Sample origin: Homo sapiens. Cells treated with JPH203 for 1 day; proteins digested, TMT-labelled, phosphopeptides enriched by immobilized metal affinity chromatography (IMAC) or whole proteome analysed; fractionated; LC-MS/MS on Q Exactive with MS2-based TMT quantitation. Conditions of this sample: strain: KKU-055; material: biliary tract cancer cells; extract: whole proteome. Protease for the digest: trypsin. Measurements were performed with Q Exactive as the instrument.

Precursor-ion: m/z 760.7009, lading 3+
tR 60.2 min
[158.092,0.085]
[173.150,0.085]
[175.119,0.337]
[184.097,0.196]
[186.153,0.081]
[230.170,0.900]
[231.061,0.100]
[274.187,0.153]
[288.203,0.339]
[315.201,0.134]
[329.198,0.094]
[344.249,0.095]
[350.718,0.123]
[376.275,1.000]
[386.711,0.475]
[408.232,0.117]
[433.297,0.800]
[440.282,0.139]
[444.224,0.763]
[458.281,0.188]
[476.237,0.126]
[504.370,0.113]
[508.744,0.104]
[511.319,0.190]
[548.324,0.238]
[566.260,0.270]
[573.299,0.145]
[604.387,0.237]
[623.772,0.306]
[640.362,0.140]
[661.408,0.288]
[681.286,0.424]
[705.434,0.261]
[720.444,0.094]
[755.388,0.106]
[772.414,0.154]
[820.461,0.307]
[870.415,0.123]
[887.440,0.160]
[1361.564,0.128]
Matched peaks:
y1 +K(tmt) 376.275
y2 +K(succ) 604.387
y3 +T 705.434
y4 +D 820.461
b4²⁺ 329.198
b5 +D 772.414
b5²⁺ 386.711
b6 +D 887.440
b6²⁺ 444.224
b7²⁺ +E 508.744
b8²⁺ +D 566.260
b9²⁺ +D 623.772
b10 +D 1361.564
b10²⁺ 681.286
b2-NH3 440.282
b3-NH3 511.319
b4-NH3 640.362
b5-NH3 755.388
b6-NH3 870.415
int DD 231.061
tag ion 230.170
Top hit: (tmt)-RAAEDDEDDDVDTK(succ)K(tmt) [90%]
Modifications: a TMT 6/10/11-plex tag on the N-terminus, succinylation on K14 and a TMT 6/10/11-plex tag on K15; Share of listed intensity explained: 63%; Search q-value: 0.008; From protein: Prothymosin alpha (PTMA, P06454); Location: 90-104; Taxon: Homo sapiens; Observed mass: 2279.081 Da